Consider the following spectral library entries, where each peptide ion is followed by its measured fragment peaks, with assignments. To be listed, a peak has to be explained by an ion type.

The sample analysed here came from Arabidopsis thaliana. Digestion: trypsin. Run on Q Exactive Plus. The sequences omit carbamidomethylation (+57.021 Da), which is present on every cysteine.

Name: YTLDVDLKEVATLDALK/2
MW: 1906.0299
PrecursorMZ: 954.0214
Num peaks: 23
129.102 999 y1-H2O
130.086 380 y1-NH3
136.075 635 imm(Y)
147.112 827 y1
237.121 411 a2
247.108 230 b2-H2O
260.196 363 y2
265.118 704 b2
330.165 233 internal-TLD
331.233 386 y3
360.189 262 b3-H2O
443.215 193 internal-LDVD
446.263 232 y4
493.223 562 b4
660.395 241 y6
707.325 250 b6
731.433 271 y7
830.490 274 y8
959.525 526 y9
1087.619 368 y10
1176.599 193 b10
1200.712 401 y11
1315.743 345 y12
Assignment confidence: 99%